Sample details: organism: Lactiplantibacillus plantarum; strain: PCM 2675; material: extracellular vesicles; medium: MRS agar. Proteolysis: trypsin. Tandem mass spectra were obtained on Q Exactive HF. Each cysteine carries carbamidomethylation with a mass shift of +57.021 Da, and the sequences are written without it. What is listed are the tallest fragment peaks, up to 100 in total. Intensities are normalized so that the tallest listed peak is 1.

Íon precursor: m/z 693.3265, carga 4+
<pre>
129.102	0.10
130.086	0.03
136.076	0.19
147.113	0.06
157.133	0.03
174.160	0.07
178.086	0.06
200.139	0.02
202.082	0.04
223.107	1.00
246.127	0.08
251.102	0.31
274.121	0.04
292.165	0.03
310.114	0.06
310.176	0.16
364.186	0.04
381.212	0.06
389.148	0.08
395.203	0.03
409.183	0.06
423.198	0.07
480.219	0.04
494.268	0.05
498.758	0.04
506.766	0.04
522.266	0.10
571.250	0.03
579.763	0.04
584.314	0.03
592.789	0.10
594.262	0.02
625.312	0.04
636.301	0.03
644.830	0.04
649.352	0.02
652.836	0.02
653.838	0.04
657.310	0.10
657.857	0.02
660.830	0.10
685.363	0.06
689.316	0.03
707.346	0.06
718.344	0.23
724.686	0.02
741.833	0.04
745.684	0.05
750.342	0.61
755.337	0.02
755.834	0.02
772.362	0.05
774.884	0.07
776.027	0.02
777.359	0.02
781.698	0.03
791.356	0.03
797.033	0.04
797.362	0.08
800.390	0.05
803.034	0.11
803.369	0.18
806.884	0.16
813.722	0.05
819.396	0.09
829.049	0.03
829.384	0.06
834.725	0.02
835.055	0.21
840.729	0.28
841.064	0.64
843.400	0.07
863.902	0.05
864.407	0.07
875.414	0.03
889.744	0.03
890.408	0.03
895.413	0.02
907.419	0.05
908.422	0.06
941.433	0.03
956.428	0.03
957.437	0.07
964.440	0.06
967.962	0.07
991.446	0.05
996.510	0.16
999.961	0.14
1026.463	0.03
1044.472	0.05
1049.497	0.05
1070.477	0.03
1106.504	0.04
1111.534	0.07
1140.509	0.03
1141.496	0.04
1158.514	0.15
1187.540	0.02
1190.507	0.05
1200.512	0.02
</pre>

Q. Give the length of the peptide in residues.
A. Its length is 25 residues.

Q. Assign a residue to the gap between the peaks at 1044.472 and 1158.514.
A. The difference is 114.042, which corresponds to asparagine (N), residue mass 114.043.

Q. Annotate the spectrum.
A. 129.102 y1-H2O; 130.086 y1-NH3; 136.076 Imm-Y; 147.113 y1; 202.082 internal NS; 223.107 a2; 251.102 b2; 292.165 y2-H2O; 310.114 internal GDH; 310.176 y2; 364.186 b3; 381.212 y3; 409.183 internal GDHV; 423.198 internal LGDH; 506.766 y8²⁺; 571.250 b11-NH3²⁺; 579.763 b11²⁺; 592.789 y10²⁺; 625.312 y11-CH4SO²⁺; 636.301 b12²⁺; 657.310 y11²⁺; 718.344 y13-CH4SO²⁺; 741.833 y13-NH3²⁺; 745.684 y20³⁺; 750.342 y13²⁺; 772.362 b7; 774.884 y14-CH4SO²⁺; 797.362 b22³⁺; 803.034 y22³⁺; 803.369 y22³⁺ M+1; 806.884 y14²⁺; 840.729 y23³⁺; 841.064 y23³⁺ M+1; 843.400 b8; 863.902 y15²⁺; 864.407 y15²⁺ M+1; 907.419 y16²⁺; 957.437 b9; 964.440 y17²⁺; 967.962 y18-CH4SO²⁺; 991.446 y18-NH3²⁺; 999.961 y18²⁺; 1026.463 b10-H2O; 1044.472 b10; 1049.497 y19²⁺; 1140.509 b11-H2O; 1141.496 b11-NH3; 1158.514 b11

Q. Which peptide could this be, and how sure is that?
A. SYLGDHVANSNIDAEGDRTM[Oxidation]NLAYK - almost certain, 99%

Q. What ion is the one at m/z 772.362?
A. The ion at m/z 772.362 is b7, corresponding to the first 7 residues (SYLGDHV), charge 1+.